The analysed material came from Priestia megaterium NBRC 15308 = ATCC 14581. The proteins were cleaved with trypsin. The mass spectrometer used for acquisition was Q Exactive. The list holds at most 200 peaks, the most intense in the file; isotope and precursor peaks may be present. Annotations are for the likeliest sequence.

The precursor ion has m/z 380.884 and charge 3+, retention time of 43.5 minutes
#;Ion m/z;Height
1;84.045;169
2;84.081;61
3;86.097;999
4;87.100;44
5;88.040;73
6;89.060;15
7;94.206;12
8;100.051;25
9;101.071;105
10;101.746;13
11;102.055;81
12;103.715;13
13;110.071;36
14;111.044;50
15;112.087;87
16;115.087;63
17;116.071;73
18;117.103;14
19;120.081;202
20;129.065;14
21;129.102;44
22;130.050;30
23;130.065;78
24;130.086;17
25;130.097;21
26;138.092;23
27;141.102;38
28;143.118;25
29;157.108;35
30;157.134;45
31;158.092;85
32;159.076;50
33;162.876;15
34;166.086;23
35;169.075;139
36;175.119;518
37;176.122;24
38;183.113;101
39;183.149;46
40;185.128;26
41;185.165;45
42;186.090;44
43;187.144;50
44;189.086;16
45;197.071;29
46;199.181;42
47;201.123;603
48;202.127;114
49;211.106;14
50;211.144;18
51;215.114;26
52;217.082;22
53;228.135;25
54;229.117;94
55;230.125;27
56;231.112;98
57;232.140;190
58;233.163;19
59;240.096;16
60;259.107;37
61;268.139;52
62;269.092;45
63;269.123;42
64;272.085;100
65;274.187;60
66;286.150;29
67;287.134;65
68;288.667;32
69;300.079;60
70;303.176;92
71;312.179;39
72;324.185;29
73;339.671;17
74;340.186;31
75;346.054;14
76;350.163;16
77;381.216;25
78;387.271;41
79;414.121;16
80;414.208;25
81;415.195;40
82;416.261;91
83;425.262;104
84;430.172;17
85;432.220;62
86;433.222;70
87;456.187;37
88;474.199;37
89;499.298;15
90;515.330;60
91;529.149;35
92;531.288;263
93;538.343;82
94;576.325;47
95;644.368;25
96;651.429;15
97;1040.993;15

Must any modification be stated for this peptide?
The answer is no.

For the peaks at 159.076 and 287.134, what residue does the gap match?
The gap amounts to 128.058; the matching residue is glutamine (Q) at residue mass 128.059.

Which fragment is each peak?
175.12 -> y(1) +R | 303.18 -> y(2) +Q | 416.26 -> y(3) +L | 515.33 -> y(4) +V | 644.37 -> y(5) +E | 159.08 -> b(2) +TG | 287.13 -> b(3) +Q | 157.11 -> y(1)-H2O | 158.09 -> y(1)-NH3 | 286.15 -> y(2)-NH3 | 269.12 -> b(3)-H2O | 340.19 -> internal PLE | 84.05 -> E-H2O immonium | 86.10 -> L/I immonium | 101.07 -> Q immonium | 102.06 -> E immonium | 112.09 -> R-NH3 immonium | 87.10 -> L/I immonium 13C | 176.12 -> y(1) 13C

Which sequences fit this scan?
  TGQPLEVLQR, 99%